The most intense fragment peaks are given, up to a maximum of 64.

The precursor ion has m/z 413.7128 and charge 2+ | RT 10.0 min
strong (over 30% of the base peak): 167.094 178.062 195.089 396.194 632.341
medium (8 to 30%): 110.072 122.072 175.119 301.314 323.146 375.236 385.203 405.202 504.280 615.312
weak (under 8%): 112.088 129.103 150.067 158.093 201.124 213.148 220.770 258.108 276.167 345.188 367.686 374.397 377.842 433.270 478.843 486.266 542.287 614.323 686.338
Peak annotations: 175.119: y1 +R; 276.167: y2 +T; 375.236: y3 +V; 504.280: y4 +E; 632.341: y5 +Q; 385.203: y6(2+) +H; 195.089: b2 +GH; 323.146: b3 +Q; 158.093: y1-NH3; 486.266: y4-H2O; 614.323: y5-H2O; 615.312: y5-NH3; 167.094: a2; 405.202: p-NH3(2+); 201.124: int VT; 258.108: int QE; 110.072: immonium H; 112.088: immonium R-NH3
Assignment: GHQEVTR
Chance of being right: 99%
Modifications: none; Molecular formula: C33H55N13O12; Theoretical neutral mass: 825.4093 Da; Precursor mass error: +2.1 ppm; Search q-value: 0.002; Protein match: Fibronectin (FN1, P02751); Location: 688-694; Cleavage: one end was not made by the enzyme; Residues the ladder does not order: none

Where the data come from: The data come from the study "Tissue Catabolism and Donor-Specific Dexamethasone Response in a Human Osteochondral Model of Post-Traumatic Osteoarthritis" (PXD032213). The analysed material came from Homo sapiens. The sample: material: explant culture medium; clinical group: normal (Collins grade 0-1); treatment: no treatment; time: pooled medium days 3-21; medium: low-glucose phenol red-free DMEM. Digestion enzyme: trypsin. Spectra were acquired by HCD fragmentation; the instrument was Q Exactive HF-X.